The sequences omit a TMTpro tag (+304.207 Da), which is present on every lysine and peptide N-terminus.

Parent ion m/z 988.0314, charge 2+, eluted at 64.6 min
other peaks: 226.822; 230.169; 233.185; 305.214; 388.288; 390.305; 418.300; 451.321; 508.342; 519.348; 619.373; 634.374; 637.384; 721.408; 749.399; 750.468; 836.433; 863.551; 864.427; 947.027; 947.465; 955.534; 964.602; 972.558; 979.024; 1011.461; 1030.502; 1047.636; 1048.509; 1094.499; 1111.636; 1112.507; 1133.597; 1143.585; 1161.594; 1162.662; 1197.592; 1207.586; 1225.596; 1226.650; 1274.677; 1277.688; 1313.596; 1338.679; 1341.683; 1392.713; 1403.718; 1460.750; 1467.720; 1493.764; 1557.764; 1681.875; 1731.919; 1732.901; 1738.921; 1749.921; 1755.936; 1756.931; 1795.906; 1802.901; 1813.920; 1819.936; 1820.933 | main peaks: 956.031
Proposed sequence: LTDDDM(+15.99)TIIEGK
Posterior probability: 0.99
Could also be: nothing close
Calculated mass: 1974.0477 Da
Intensity explained: 72%
Bonds covered: 11 of 11
Measured neutral mass: 1974.048 Da
Fragment matches: 956.031 prec-CH4SO^2; 508.342 y2; 637.384 y3; 750.468 y4; 864.427 b5; 418.300 b1; 749.399 b4; 634.374 b3; 1161.594 b8-CH4SO; 863.551 y5; 1048.509 b7-CH4SO; 979.024 prec-H2O^2; 1274.677 b9-CH4SO; 1047.636 y7-CH4SO; 305.214 intact tag; 1403.718 b10-CH4SO; 1225.596 b8; 451.321 y1; 1338.679 b9; 1493.764 y11-CH4SO; 836.433 a5; 1112.507 b7; 519.348 b2; 390.305 a1; 964.602 y6; 1162.662 y8-CH4SO; 1467.720 b10; 1277.688 y9-CH4SO; 1011.461 b6; 1111.636 y7; 947.465 b6-CH4SO; 1207.586 b8-H2O; 1226.650 y8; 1094.499 b7-H2O; 1557.764 y11; 619.373 y3-H2O; 1392.713 y10-CH4SO; 721.408 a4; 1197.592 a8; 1460.750 b11-CH4SO; 1341.683 y9

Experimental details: The digest was prepared with trypsin. Instrument = Orbitrap Fusion Lumos.